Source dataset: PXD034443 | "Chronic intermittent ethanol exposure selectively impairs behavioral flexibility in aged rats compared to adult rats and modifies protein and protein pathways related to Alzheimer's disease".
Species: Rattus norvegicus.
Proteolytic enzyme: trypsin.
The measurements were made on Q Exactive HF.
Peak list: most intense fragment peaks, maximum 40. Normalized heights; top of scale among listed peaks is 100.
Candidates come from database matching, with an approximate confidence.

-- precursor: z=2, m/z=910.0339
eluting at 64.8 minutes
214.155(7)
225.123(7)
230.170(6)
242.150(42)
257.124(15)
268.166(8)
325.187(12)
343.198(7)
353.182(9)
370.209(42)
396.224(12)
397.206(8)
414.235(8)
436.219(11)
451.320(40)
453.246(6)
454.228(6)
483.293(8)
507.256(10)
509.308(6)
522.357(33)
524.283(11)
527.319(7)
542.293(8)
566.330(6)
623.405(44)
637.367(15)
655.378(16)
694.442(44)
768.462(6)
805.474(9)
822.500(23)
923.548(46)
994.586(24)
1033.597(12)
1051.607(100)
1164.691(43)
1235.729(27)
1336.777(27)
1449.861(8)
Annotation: 451.320 y1; 522.357 y2; 623.405 y3; 694.442 y4; 822.500 y5; 923.548 y6; 994.586 y7; 1051.607 y8; 1164.691 y9; 1235.729 y10; 1336.777 y11; 1449.861 y12; 242.150 b2; 370.209 b3; 483.293 b4; 655.378 b6; 768.462 b7; 805.474 y5-NH3; 1033.597 y8-H2O; 225.123 b2-NH3; 353.182 b3-NH3; 566.330 b5-H2O; 637.367 b6-H2O; 214.155 a2; 257.124 int QQ; 325.187 int QLT-H2O; 343.198 int QLT; 414.235 int QLTA
Leading candidate: IQQLTALGATQATAK[+304.2071] (confident)
Precursor mass error: -0.2 ppm | Share of listed intensity explained: 87% | Species: Rattus norvegicus | Order not shown by the fragments: I1-Q2